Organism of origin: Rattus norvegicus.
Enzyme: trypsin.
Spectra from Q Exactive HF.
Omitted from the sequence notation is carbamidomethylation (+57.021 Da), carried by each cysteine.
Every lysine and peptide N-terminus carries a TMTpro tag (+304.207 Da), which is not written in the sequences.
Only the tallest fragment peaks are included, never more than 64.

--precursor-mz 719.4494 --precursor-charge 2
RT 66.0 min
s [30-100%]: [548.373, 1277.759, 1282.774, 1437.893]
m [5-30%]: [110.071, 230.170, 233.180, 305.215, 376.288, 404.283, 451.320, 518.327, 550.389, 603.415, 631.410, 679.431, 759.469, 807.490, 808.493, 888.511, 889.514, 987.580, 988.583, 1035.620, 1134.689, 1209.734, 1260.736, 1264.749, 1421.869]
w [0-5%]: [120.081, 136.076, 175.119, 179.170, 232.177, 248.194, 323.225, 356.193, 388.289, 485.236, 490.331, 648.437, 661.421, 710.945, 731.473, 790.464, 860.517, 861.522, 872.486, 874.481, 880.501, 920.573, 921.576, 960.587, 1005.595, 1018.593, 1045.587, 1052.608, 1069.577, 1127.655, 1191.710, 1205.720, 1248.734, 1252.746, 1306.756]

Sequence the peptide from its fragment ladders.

Precursor m/z 719.4494 at 2+ works out to 1436.884 Da neutral mass.

For the y series, read from the C-terminus and start from water plus a proton (19.018):
y1 451.320: +432.302 = K(+304.21)
y2 550.389: +99.069 = V
y3 679.431: +129.042 = E
y4 807.490: +128.059 = Q
y5 920.573: +113.083 = L/I
How far from the last y ion to MH+? 517.32 = a gap that may be G + R, or N + V, after taking off the terminal +304.21 (this step gives no order)

b-ion ladder, read starting at the N-terminus, from a single proton (1.007):
b1 404.283: +403.276 = V with the terminal +304.21
b2 518.327: +114.044 = N
b3 631.410: +113.083 = L/I
b4 759.469: +128.059 = Q
b5 888.511: +129.042 = E
b6 987.580: +99.069 = V
Beyond the last b ion, up to the whole peptide (MH+, less water): 432.30 = K(+304.21)

The peptide that matches is VNLQEVK, with a calculated mass of 1436.885 Da. Caveat: nothing in these steps tells L from I.

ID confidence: almost certain
Explained peaks: 1437.893 = p, 451.320 = y1, 404.283 = b1, 759.469 = b4, 518.327 = b2, 305.215 = whole tag, 550.389 = y2, 679.431 = y3, 631.410 = b3, 376.288 = a1, 888.511 = b5, 603.415 = a3, 807.490 = y4, 987.580 = b6, 790.464 = y4-NH3, 731.473 = a4, 920.573 = y5, 661.421 = y3-H2O, 490.331 = a2, 485.236 = internal-NLQE, 860.517 = a5, 356.193 = internal-NLQ